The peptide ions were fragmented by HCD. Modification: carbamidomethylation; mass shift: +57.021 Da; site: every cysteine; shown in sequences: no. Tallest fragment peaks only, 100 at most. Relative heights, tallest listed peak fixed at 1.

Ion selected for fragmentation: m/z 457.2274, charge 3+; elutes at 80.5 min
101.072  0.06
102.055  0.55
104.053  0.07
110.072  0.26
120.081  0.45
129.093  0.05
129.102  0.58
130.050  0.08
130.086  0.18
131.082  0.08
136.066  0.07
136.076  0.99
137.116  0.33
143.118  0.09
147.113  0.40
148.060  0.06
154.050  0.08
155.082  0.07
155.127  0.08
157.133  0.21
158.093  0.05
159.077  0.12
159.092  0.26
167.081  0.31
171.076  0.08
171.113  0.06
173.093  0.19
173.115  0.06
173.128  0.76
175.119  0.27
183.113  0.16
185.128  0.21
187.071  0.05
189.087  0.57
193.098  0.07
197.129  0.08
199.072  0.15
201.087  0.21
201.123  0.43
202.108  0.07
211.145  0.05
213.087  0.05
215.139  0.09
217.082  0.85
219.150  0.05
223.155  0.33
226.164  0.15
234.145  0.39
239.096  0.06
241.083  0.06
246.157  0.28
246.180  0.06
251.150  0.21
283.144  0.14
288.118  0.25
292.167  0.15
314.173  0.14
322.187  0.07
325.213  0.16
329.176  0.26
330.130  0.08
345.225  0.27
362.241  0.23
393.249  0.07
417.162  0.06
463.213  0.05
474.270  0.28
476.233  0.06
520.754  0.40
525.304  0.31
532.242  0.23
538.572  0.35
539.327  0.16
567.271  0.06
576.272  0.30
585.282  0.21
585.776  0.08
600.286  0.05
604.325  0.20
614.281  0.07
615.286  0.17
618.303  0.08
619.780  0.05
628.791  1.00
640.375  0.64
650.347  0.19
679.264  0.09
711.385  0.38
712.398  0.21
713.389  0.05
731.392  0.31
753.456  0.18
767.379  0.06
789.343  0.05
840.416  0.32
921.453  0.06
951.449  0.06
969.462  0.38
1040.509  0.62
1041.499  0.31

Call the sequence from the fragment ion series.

A neutral mass of 1368.660 Da follows from the precursor at m/z 457.2274 with charge 3+.

The y ions, taken from the C-terminus, build up from water plus a proton (19.018):
y1 147.113: +128.095 = K
y2 234.145: +87.032 = S
y3 362.241: +128.096 = K
y4 525.304: +163.063 = Y
y5 711.385: +186.081 = W
y6 840.416: +129.031 = E
y7 969.462: +129.046 = E
y8 1040.509: +71.047 = A
Delta mass, final y ion to intact peptide (MH+): 329.16 = a gap that this step does not resolve

So far the sequence reads [329.16 Da]AEEWYKSK, with masses in place of the unread parts.

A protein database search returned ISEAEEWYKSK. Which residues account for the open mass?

329.16 = ISE (calculated 329.159)
Total: 1368.656 Da calculated, 1368.660 Da from the precursor.

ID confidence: 99%
Assignments: 628.791 [y10 2+], 136.076 [immonium Y], 173.128 [a2], 1040.509 [y8], 129.102 [y1-H2O], 102.055 [immonium E], 201.123 [b2], 520.754 [y8 2+], 147.113 [y1], 234.145 [y2], 969.462 [y7], 711.385 [y5], 840.416 [y6], 525.304 [y4], 576.272 [y9-H2O 2+], 159.092 [immonium W], 288.118 [internal SEA], 362.241 [y3], 585.282 [y9 2+], 130.086 [y1-NH3], 183.113 [b2-H2O], 330.130 [internal EAE], 417.162 [internal SEAE], 951.449 [y7-H2O], 476.233 [y7-H2O 2+], 619.780 [y10-H2O 2+]